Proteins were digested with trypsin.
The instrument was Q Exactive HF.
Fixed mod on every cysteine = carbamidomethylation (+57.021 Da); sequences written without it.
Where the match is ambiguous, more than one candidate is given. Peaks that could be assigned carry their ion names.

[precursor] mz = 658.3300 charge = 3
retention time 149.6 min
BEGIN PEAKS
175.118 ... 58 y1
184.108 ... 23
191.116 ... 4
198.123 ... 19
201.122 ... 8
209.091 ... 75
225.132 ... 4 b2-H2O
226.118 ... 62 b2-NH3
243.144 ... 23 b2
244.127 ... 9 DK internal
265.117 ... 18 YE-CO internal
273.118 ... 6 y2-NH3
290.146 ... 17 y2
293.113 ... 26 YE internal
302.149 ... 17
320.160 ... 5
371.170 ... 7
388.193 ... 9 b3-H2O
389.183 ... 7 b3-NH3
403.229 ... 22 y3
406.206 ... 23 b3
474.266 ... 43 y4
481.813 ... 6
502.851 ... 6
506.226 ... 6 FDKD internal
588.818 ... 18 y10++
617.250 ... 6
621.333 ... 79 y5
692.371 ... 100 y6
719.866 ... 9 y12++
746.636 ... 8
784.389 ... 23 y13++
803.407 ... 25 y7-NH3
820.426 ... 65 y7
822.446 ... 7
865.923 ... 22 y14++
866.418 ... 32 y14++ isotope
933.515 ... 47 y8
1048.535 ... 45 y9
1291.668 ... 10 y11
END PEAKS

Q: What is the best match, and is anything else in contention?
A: {"NKYEFDKDLQAFALDR": 0.99}

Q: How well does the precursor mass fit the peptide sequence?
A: -0.4 ppm, based on a calculated m/z of 658.3303.

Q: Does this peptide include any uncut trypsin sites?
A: Cleavage did not occur after K2 and K7; the total is 2.

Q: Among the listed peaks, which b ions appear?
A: b2 and b3.